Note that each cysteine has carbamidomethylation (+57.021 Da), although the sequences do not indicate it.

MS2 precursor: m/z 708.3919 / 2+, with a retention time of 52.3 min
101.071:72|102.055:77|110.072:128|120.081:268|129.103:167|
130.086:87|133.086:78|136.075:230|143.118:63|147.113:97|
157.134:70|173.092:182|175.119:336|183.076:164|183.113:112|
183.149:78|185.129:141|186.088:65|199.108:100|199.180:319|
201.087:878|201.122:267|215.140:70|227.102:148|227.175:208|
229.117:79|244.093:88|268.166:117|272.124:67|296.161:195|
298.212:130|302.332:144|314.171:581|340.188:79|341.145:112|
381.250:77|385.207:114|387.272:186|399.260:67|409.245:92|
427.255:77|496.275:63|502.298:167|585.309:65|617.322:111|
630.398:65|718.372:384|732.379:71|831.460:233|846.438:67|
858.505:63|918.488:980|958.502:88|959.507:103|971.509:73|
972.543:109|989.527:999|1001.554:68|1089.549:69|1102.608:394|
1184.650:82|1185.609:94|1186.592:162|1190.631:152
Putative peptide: EALLASLTDDIVR
Certainty: 0.99
Mods: none | Monoisotopic mass: 1414.7668 Da | Error: +1.8 ppm | Bonds covered: 10 of 12 | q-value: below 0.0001 | Precursor neutral mass: 1414.769 Da | Residues the ladder does not order: E1-A2, I11-V12
Matched peaks: 102.055 is a1 | 157.134 is AL-CO internal | 173.092 is a2 | 175.119 is y1 | 183.076 is b2-H2O | 183.113 is SL-H2O internal | 185.129 is AL internal | 199.180 is LL-CO internal | 201.087 is b2 | 201.122 is SL internal | 215.140 is LT internal | 227.175 is LL internal | 229.117 is DI internal | 296.161 is b3-H2O | 298.212 is ALL internal | 314.171 is b3 | 387.272 is y3 | 399.260 is a4 | 409.245 is b4-H2O | 427.255 is b4 | 502.298 is y4 | 617.322 is y5 | 718.372 is y6 | 831.460 is y7 | 918.488 is y8 | 971.509 is y9-H2O | 989.527 is y9 | 1102.608 is y10

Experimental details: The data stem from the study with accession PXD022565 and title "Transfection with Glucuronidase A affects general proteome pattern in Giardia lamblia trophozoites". organism=Giardia duodenalis assemblage B. Experimental condition: strain: WBC6; material: trophozoites; genotype: wild type (untransfected); medium: modified TYI-S-33. Enzymatic digestion was performed using trypsin. Tandem mass spectra were obtained on Q Exactive HF by means of HCD fragmentation.